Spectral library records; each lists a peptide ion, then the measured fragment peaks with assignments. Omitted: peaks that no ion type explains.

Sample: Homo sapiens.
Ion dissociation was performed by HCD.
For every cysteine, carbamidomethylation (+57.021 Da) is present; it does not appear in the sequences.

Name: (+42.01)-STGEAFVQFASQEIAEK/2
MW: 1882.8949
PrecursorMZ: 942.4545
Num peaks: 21
147.112 5 y(1)
213.087 5 b(2)-H2O
228.134 7 int. VQ
258.108 7 int. QE
270.108 13 b(3)-H2O
288.120 29 b(3)
347.191 27 y(3)
359.157 11 int. TGEA
399.151 13 b(4)-H2O
417.161 60 b(4)
470.190 8 b(5)-H2O
488.199 100 b(5)
635.265 34 b(6)
734.328 9 b(7)
804.406 28 y(7)
875.449 36 y(8)
1022.508 36 y(9)
1150.561 62 y(10)
1249.640 28 y(11)
1396.722 27 y(12)
1467.732 11 y(13)
Chance of being right: 99%

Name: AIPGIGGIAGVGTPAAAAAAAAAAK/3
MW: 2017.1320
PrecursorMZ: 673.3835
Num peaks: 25
147.113 24 y(1)
157.134 50 a(2)
185.129 18 b(2)
200.140 14 y(2)-H2O
201.123 33 y(2)-NH3
214.119 35 int. GVG
240.134 41 int. PAA
268.166 15 int. IPG
285.157 16 int. GIGG
311.172 24 int. PAAA
325.187 30 int. PGIG
360.225 16 y(4)
382.209 16 int. PGIGG
431.262 24 y(5)
477.772 56 y(12)²⁺
495.293 27 int. PGIGGI
502.298 41 y(6)
566.331 27 b(7)
573.336 56 y(7)
644.373 73 y(8)
715.412 83 y(9)
786.450 77 y(10)
857.485 28 y(11)
954.538 100 y(12)
1112.615 22 y(14)
Chance of being right: 99%

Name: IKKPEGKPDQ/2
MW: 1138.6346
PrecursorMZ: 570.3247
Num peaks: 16
101.108 4 immonium K
147.077 12 y(1)
242.187 24 b(2)
262.103 4 y(2)
284.124 11 int. PEG
297.155 7 int. EGK-H2O
315.166 4 int. EGK
359.156 39 y(3)
385.689 8 y(7)²⁺
412.219 50 int. KPEG
449.736 27 y(8)²⁺
513.784 7 y(9)²⁺
544.267 14 y(5)
673.322 3 y(6)
770.368 100 y(7)
898.469 26 y(8)
Chance of being right: 99%